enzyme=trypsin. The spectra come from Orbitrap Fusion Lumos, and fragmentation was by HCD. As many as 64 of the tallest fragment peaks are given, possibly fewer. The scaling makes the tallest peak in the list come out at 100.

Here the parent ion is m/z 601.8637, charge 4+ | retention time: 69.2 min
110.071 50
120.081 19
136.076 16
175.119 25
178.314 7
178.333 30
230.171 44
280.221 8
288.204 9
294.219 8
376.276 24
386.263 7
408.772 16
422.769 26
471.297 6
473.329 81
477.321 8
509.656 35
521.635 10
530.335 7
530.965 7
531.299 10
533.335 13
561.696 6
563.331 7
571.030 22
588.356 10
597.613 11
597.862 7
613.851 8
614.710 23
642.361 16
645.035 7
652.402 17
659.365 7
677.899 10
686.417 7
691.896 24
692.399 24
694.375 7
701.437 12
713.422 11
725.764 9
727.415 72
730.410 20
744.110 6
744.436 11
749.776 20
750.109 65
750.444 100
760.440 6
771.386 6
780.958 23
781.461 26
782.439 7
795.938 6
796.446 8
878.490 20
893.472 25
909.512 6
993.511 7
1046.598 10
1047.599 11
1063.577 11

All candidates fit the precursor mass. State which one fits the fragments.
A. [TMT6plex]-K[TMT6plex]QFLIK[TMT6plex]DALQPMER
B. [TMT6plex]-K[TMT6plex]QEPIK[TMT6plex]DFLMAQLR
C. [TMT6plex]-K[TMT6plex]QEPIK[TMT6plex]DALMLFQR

Option C.

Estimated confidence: 0.99
Fragment assignments: immonium F 120.081 | y1 175.119 | whole tag 230.171 | b1²⁺ 294.219 | b3²⁺ 422.769 | b4²⁺ 471.297 | b7³⁺ 509.656 | b8³⁺ 533.335 | y4 563.331 | b9³⁺ 571.030 | prec-NH3⁴⁺ 597.613 | prec-NH3⁴⁺ iso1 597.862 | b10³⁺ 614.710 | b11³⁺ 652.402 | y5 694.375 | b12³⁺ 701.437 | b13³⁺ 744.110 | y11²⁺ 780.958 | y11²⁺ iso1 781.461 | y7 878.490 | y13²⁺ 909.512 | y8 993.511